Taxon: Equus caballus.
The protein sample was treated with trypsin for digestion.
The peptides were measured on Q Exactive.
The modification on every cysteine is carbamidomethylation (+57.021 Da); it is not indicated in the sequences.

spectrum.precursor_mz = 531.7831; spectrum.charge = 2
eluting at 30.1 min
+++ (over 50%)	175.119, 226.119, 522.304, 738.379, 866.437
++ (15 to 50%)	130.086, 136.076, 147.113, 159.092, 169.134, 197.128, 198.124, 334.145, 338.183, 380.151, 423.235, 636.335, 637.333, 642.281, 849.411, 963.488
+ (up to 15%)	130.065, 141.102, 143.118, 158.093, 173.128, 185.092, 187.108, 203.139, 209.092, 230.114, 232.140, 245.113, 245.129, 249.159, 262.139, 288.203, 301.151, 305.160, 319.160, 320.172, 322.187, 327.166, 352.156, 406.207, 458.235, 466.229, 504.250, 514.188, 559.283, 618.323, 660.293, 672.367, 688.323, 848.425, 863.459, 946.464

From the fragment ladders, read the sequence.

Precursor neutral mass is 1061.552 Da (m/z 531.7831, charge state 2+).

Stepping through the y ions from the C-terminus, beginning from water plus a proton (19.018):
y1 175.119: +156.101 = R
y2 322.187: +147.068 = F
y3 423.235: +101.048 = T
y4 522.304: +99.069 = V
y5 637.333: +115.029 = D
y6 738.379: +101.046 = T
y7 866.437: +128.058 = Q
y8 963.488: +97.051 = P
Whole peptide (MH+) minus the last y ion: 99.07 = V

We match the spectrum to VPQTDVTFR, calculated mass 1061.551 Da.

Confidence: 99%
Fragment assignments: y1+ +R (175.119); y2+ +F (322.187); y3+ +T (423.235); y4+ +V (522.304); y5+ +D (637.333); y6+ +T (738.379); y7+ +Q (866.437); y8+ +P (963.488); b2+ +VP (197.128); y1-NH3+ (158.093); y2-NH3+ (305.160); y3-NH3+ (406.207); y7-H2O+ (848.425); y7-NH3+ (849.411); y8-NH3+ (946.464); a2+ (169.134); int(PQ-CO) (198.124); int(PQ) (226.119); int(QT) (230.114); int(PQT) (327.166)